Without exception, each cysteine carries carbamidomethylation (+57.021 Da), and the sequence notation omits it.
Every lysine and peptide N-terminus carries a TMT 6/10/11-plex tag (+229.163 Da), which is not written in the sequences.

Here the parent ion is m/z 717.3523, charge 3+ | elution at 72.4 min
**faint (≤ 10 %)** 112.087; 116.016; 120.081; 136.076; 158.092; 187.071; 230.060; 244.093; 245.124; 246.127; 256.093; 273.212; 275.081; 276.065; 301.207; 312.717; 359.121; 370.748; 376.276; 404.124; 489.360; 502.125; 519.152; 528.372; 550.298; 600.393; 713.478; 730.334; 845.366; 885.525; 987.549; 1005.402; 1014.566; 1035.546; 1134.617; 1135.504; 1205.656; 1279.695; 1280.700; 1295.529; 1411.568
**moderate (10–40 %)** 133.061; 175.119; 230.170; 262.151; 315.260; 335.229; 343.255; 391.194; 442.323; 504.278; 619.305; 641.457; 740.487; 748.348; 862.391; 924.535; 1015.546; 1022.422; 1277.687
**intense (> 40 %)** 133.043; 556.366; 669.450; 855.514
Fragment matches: 175.119 is y1, 262.151 is y2, 391.194 is y3, 504.278 is y4, 619.305 is y5, 748.348 is y6, 862.391 is y7, 1022.422 is y8, 1135.504 is y9, 1295.529 is y10, 343.255 is b1, 442.323 is b2, 556.366 is b3, 669.450 is b4, 740.487 is b5, 855.514 is b6, 1015.546 is b7, 158.092 is y1-NH3, 245.124 is y2-NH3, 730.334 is y6-H2O, 845.366 is y7-NH3, 1005.402 is y8-NH3, 315.260 is a1, 528.372 is a3, 641.457 is a4, 987.549 is a7, 187.071 is AD internal, 244.093 is NE internal, 275.081 is CN internal, 276.065 is DC internal, 359.121 is NED internal, 404.124 is CNE internal, 519.152 is CNED internal, 112.087 is imm(R-NH3), 133.043 is imm(C(cam)), 230.170 is intact tag
Candidate sequences:
- LVNLADCLCNEDLESR (very strong)
Error: +0.2 ppm
Source protein: E3 ubiquitin-protein ligase listerin (LTN1, O94822)
Location: 745-760
Observed mass: 2149.035 Da
Residues the ladder does not order: none

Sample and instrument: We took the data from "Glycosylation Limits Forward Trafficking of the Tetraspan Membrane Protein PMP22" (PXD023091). Organism: Homo sapiens. The study asks how N-glycosylation and ER quality control factors limit plasma membrane trafficking of PMP22 and its Charcot-Marie-Tooth disease variants. Myc-tagged wild type, glycosylation-deficient N41Q and unstable L16P PMP22 were expressed in HEK293 cells and co-immunoprecipitated with anti-myc beads; interacting proteins were quantified by TMT 6-plex against mock (untagged) controls. Recorded for this sample: strain: HEK293; material: cell lysate; treatment: anti-myc co-immunoprecipitation (PMP22 bait); extract: anti-myc immunoprecipitate; method: TMT 6-plex, MudPIT LC-MS/MS. The digestion used trypsin. Frag. method: HCD.